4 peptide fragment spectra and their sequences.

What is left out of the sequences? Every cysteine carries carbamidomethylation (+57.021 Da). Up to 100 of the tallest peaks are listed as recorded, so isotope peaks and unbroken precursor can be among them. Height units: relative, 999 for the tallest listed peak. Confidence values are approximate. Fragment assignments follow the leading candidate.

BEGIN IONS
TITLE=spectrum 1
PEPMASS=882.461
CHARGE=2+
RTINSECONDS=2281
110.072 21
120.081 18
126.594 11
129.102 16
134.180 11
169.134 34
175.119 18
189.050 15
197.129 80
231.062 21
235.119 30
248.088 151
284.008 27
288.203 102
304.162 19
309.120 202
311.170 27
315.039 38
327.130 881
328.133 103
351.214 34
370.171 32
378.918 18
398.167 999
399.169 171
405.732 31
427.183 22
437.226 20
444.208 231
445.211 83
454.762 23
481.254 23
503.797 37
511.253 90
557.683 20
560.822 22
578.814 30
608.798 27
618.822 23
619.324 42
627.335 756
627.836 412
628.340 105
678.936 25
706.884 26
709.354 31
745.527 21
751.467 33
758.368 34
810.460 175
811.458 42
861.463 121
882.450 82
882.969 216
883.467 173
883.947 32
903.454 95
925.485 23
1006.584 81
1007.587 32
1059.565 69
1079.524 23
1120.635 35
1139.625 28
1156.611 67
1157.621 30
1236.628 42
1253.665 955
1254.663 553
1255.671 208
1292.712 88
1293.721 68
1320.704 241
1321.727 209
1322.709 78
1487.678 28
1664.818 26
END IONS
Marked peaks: 248.088 y2 | 444.208 y4 | 709.354 y7 | 903.454 y9 | 1059.565 y10 | 1156.611 y11 | 578.814 y11(2+) | 1253.665 y12 | 627.335 y12(2+) | 327.130 b3 | 398.167 b4 | 511.253 b5 | 861.463 b8 | 1320.704 b13 | 231.062 y2-NH3 | 427.183 y4-NH3 | 1236.628 y12-NH3 | 618.822 y12-NH3(2+) | 309.120 b3-H2O | 370.171 a4 | 1292.712 a13 | 169.134 internal PV-CO | 197.129 internal PV | 311.170 internal PVN | 351.214 internal PPR | 328.133 b3 13C | 399.169 b4 13C | 445.211 y4 13C | 627.836 y12(2+) 13C | 628.340 y12(2+) 13C2 | 1157.621 y11 13C | 1254.663 y12 13C | 1255.671 y12 13C2 | 1293.721 a13 13C
Likeliest peptide: [Gln->pyro-Glu]-QSQALPPRPPPPAPVND [confident, 99%]
Intensity explained: 78%; Bond coverage: 9 of 16; Taxon: Homo sapiens; Precursor neutral mass: 1762.907 Da

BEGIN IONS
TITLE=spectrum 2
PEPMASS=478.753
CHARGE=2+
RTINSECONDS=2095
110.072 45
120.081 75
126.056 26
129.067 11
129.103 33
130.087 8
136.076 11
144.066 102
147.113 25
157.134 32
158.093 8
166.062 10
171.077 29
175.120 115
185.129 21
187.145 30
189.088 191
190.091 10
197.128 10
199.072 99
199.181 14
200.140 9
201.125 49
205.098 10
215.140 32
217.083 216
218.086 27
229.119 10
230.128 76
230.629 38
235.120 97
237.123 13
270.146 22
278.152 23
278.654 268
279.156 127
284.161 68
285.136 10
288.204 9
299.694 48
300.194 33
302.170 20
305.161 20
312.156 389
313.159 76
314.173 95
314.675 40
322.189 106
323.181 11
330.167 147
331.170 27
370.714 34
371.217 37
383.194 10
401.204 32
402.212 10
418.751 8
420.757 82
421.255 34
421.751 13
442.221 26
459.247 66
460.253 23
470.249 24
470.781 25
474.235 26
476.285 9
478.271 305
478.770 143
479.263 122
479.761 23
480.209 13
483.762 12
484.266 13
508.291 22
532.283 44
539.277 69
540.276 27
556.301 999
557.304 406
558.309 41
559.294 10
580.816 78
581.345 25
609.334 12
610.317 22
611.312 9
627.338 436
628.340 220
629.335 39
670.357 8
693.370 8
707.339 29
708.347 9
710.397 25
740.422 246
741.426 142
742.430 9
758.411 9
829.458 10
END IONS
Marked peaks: 175.120 y1 | 322.189 y2 | 459.247 y3 | 556.301 y4 | 278.654 y4(2+) | 627.338 y5 | 314.173 y5(2+) | 740.422 y6 | 370.714 y6(2+) | 217.083 b2 | 330.167 b3 | 401.204 b4 | 158.093 y1-NH3 | 305.161 y2-NH3 | 442.221 y3-NH3 | 539.277 y4-NH3 | 610.317 y5-NH3 | 199.072 b2-H2O | 312.156 b3-H2O | 383.194 b4-H2O | 189.088 a2 | 302.170 a3 | 157.134 internal LA-CO | 185.129 internal LA | 187.145 internal TL-CO | 197.128 internal TL-H2O | 215.140 internal TL | 235.120 internal PH | 285.136 internal HF | 110.072 imm H | 120.081 imm F | 190.091 a2 13C | 218.086 b2 13C | 279.156 y4(2+) 13C | 313.159 b3-H2O 13C | 314.675 y5(2+) 13C | 331.170 b3 13C | 460.253 y3 13C | 540.276 y4-NH3 13C | 557.304 y4 13C | 558.309 y4 13C2 | 628.340 y5 13C | 741.426 y6 13C | 742.430 y6 13C2
Likeliest peptide: DTLAPHFR [confident, 99%]
Intensity explained: 73%; Bond coverage: 6 of 7; Taxon: Homo sapiens; Precursor neutral mass: 955.491 Da

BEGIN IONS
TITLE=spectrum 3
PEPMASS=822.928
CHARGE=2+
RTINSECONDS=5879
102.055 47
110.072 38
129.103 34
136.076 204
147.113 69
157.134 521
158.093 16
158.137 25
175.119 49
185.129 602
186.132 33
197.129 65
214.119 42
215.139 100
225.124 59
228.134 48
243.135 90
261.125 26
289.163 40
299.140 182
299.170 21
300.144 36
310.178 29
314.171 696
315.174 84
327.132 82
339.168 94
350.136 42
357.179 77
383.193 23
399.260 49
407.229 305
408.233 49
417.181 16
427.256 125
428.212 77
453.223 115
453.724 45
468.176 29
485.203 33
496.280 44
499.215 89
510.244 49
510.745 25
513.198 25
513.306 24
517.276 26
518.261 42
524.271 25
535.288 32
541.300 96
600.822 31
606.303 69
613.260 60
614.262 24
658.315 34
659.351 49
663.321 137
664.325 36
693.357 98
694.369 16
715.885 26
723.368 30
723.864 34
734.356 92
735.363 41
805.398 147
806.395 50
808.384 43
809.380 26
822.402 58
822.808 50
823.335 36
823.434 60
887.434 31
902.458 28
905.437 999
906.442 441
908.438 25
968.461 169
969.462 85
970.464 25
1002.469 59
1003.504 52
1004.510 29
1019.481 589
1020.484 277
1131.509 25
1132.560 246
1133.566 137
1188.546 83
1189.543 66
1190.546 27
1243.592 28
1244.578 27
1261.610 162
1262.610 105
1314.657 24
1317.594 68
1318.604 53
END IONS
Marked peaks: 147.113 y1 | 310.178 y2 | 407.229 y3 | 535.288 y4 | 693.357 y6 | 808.384 y7 | 905.437 y8 | 453.223 y8(2+) | 1019.481 y9 | 510.244 y9(2+) | 1132.560 y10 | 1261.610 y11 | 723.368 y13(2+) | 129.103 y1-H2O | 517.276 y4-H2O | 518.261 y4-NH3 | 887.434 y8-H2O | 1243.592 y11-H2O | 1244.578 y11-NH3 | 314.171 internal AIE | 327.132 internal NPD | 339.168 internal EIN-H2O | 357.179 internal EIN | 427.256 internal AIEI | 499.215 internal PDSAQ | 102.055 imm E | 136.076 imm Y | 315.174 internal AIE 13C | 408.233 y3 13C | 453.724 y8(2+) 13C | 510.745 y9(2+) 13C | 723.864 y13(2+) 13C | 809.380 y7 13C | 906.442 y8 13C | 1020.484 y9 13C | 1133.566 y10 13C | 1262.610 y11 13C
Likeliest peptide: [Carbamyl]-RAIEINPDSAQPYK [fairly confident, 90%]
Intensity explained: 56%; Bond coverage: 11 of 13; Precursor neutral mass: 1643.841 Da

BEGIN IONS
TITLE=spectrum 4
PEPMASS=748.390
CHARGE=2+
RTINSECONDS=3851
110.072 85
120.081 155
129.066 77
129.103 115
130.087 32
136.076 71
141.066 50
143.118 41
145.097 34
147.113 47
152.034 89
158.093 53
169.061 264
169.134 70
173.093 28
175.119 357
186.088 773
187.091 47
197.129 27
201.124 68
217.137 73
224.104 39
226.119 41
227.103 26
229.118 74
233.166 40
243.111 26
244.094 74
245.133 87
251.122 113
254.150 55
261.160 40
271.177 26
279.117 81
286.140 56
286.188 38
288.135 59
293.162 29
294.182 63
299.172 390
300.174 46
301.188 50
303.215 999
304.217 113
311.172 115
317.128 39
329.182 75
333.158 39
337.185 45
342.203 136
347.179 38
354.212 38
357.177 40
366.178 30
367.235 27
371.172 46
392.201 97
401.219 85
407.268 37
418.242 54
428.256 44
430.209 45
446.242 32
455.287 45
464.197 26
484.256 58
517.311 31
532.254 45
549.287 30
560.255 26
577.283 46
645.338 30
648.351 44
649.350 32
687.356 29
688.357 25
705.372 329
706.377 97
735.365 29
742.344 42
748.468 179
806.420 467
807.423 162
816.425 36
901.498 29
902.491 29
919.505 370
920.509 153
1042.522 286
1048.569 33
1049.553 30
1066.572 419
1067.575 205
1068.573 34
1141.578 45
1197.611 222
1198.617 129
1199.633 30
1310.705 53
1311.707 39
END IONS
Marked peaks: 175.119 y1 | 303.215 y2 | 418.242 y3 | 517.311 y4 | 648.351 y5 | 705.372 y6 | 806.420 y7 | 919.505 y8 | 1066.572 y9 | 1197.611 y10 | 1310.705 y11 | 186.088 b2 | 299.172 b3 | 430.209 b4 | 577.283 b5 | 286.188 y2-NH3 | 401.219 y3-NH3 | 687.356 y6-H2O | 901.498 y8-H2O | 1048.569 y9-H2O | 1049.553 y9-NH3 | 169.061 b2-NH3 | 560.255 b5-NH3 | 158.093 a2 | 271.177 a3 | 549.287 a5 | 217.137 internal IM-CO | 233.166 internal FL-CO | 245.133 internal IM | 251.122 internal MF-CO | 261.160 internal FL | 279.117 internal MF | 392.201 internal IMF | 120.081 imm F | 187.091 b2 13C | 300.174 b3 13C | 304.217 y2 13C | 649.350 y5 13C | 688.357 y6-H2O 13C | 706.377 y6 13C | 807.423 y7 13C | 920.509 y8 13C | 1067.575 y9 13C | 1068.573 y9 13C2 | 1198.617 y10 13C | 1311.707 y11 13C
Likeliest peptide: GQIMFLTGMVDKR [confident, 99%]
Intensity explained: 69%; Bond coverage: 11 of 12; Taxon: Homo sapiens; Precursor neutral mass: 1494.765 Da

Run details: The biological material was derived from Homo sapiens. The data were collected using HCD fragmentation.